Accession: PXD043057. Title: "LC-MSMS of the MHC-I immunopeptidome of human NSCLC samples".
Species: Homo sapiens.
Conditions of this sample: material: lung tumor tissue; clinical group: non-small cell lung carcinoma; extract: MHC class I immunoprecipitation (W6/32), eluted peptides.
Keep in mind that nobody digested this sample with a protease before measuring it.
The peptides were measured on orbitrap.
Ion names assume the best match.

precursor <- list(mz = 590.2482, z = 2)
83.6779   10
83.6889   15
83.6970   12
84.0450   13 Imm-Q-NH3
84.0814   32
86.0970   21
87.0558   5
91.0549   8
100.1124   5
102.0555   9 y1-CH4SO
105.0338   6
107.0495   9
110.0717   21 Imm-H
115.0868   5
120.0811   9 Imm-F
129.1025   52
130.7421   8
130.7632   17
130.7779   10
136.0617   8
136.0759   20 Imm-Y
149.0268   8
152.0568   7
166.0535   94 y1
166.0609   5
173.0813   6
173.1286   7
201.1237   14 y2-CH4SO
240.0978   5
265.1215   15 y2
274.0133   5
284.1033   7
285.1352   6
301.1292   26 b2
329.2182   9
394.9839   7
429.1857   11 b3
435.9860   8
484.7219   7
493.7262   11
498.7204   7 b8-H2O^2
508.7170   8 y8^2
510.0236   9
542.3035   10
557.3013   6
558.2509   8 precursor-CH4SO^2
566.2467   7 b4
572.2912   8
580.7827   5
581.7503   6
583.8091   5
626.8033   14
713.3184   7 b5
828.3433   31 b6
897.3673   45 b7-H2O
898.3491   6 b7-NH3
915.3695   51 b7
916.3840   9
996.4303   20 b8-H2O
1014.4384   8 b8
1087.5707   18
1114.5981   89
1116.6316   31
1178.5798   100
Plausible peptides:
1. YHQHFDSVM[+15.9949]: 99%
Chemical formula: C52H70N14O16S; Precursor error: +0.3 ppm; Explained intensity: 40%; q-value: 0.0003; From protein: MOB kinase activator 1A (MOB1A, Q9H8S9); Position in protein: 163-171; Organism: Homo sapiens; Neutral mass: 1178.482 Da; Stretches of unproven order: none